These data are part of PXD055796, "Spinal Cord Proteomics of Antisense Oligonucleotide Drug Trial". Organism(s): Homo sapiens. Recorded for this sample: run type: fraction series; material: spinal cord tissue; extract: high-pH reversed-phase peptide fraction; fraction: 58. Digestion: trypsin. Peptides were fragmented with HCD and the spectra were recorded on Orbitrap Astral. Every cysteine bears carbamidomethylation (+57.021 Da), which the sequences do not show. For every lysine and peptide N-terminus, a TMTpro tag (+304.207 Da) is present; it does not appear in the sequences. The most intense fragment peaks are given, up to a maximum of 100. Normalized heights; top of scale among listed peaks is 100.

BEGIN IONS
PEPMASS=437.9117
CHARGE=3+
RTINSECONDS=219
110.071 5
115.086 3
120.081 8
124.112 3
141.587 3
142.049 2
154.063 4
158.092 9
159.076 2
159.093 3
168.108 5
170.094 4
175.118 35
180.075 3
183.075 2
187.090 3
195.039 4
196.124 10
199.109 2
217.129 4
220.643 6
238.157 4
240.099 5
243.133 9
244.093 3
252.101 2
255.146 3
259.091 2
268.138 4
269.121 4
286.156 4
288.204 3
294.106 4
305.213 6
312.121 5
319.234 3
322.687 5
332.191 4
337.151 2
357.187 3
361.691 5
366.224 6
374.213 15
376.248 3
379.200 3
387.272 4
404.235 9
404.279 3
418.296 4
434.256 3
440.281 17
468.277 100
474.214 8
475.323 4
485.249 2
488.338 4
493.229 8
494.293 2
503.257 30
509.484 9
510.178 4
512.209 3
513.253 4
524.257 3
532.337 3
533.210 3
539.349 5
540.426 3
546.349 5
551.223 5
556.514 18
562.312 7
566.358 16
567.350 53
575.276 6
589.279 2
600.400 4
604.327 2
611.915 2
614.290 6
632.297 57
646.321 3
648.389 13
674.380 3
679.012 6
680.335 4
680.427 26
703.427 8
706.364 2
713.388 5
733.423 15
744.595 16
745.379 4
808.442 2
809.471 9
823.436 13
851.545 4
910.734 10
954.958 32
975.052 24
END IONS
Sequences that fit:
1. YVLEEAQR	near certain
Mods: only the fixed ones | Calculated mass: 1310.7155 Da | Backbone bonds with an ion: 6 of 7 | Organism: Homo sapiens | Neutral mass: 1310.713 Da | Order not fixed by the main ion series: A6-Q7
Fragment annotation: 158.092 -> y1-NH3 | 175.118 -> y1 | 243.133 -> int LE | 259.091 -> int EE | 305.213 -> intact tag | 357.187 -> y3-NH3 | 374.213 -> y3 | 440.281 -> a1 | 468.277 -> b1 | 485.249 -> y4-H2O | 503.257 -> y4 | 539.349 -> a2 | 567.350 -> b2 | 614.290 -> y5-H2O | 632.297 -> y5 | 680.427 -> b3 | 745.379 -> y6 | 809.471 -> b4